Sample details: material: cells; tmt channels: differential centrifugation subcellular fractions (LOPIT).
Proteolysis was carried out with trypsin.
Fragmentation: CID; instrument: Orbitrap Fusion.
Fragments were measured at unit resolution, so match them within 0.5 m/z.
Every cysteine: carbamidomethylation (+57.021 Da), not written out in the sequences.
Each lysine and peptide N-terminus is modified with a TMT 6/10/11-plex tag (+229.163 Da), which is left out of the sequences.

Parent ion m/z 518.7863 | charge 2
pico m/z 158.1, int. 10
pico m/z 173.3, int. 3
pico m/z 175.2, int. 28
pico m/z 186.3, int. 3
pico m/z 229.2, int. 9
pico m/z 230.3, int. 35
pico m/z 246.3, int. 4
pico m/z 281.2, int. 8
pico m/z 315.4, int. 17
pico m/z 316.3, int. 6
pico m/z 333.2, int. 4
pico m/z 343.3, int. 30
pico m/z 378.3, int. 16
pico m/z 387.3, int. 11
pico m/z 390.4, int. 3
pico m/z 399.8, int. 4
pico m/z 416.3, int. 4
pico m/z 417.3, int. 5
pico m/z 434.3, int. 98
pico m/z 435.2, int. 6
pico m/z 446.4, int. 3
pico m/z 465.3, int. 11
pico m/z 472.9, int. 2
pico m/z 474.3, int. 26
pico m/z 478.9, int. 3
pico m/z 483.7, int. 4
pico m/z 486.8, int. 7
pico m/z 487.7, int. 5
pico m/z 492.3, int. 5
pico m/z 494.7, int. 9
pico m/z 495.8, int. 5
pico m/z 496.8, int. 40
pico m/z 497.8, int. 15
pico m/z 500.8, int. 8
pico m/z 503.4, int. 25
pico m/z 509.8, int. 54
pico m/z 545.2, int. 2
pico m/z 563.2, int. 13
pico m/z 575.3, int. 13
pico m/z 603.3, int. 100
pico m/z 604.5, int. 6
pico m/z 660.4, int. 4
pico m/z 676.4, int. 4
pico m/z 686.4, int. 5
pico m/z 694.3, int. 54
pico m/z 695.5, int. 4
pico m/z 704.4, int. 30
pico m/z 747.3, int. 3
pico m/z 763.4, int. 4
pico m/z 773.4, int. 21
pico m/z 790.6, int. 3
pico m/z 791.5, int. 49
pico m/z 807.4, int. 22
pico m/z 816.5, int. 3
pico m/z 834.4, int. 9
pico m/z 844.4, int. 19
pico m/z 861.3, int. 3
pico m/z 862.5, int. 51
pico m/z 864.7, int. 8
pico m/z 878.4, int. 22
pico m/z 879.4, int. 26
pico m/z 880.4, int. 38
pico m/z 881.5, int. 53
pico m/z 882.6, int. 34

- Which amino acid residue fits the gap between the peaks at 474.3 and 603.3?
  The residue mass of glutamate (E) is 129.0, which matches the gap of 129.0.

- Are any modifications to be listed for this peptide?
  No reportable modification.

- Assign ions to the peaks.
  b3 = 603.3 | y4 = 434.3 | p-H2O^2 = 509.8 | y6 = 694.3 | b6 = 862.5 | b5 = 791.5 | b4 = 704.4 | b1 = 343.3 | y1 = 175.2 | b2 = 474.3 | b5-H2O = 773.4 | b6-H2O = 844.4 | a1 = 315.4 | y5 = 563.2 | a3 = 575.3 | y1-NH3 = 158.1 | a6 = 834.4 | y2-NH3 = 229.2 | y4 iso1 = 435.2 | b3 iso1 = 604.5 | b4-H2O = 686.4 | y3 = 333.2 | y4-H2O = 416.3 | y6 iso1 = 695.5 | y2 = 246.3 | a2 = 446.4 | y5-H2O = 545.2

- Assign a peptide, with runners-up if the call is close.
  * LMETSAR (prob. 0.99)